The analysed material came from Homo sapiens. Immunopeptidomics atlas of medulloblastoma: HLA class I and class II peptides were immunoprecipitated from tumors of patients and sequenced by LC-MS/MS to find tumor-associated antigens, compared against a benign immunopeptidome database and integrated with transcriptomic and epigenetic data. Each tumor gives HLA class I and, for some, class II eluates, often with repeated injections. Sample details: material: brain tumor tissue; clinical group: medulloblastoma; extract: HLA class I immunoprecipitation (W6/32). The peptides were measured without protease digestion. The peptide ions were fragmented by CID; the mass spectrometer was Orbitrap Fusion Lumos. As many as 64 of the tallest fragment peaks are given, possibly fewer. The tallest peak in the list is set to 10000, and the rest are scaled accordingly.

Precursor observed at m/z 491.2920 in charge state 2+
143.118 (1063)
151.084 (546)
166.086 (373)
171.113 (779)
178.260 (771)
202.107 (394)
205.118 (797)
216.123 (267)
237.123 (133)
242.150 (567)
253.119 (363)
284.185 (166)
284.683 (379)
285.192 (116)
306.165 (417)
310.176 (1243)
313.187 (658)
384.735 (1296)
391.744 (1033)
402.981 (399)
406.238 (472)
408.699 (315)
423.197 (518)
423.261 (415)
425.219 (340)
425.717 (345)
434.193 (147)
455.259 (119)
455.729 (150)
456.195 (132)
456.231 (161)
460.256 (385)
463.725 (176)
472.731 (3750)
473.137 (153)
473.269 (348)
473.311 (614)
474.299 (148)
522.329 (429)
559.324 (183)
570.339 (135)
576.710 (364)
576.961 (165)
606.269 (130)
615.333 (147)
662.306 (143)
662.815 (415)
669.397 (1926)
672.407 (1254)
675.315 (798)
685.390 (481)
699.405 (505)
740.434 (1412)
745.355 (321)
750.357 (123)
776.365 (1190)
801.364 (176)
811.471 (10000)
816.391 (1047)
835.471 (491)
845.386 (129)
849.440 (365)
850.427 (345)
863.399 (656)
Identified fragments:
  310.176 y2
  423.261 y3
  522.329 y4
  669.397 y5
  740.434 y6
  811.471 y7
  406.238 y7++
  171.113 b2
  242.150 b3
  313.187 b4
  460.256 b5
  559.324 b6
  672.407 b7
  835.471 b8
  143.118 a2
  285.192 a4
Sequence: AVAAFVLYK
Est. probability: 99%
PTMs: none
Formula: C49H76N10O11
Theoretical neutral mass: 980.5695 Da
Precursor mass error: -0.1 ppm
Bonds covered: 7 of 8
Observed mass: 980.569 Da
Order taken from the database: A1-V2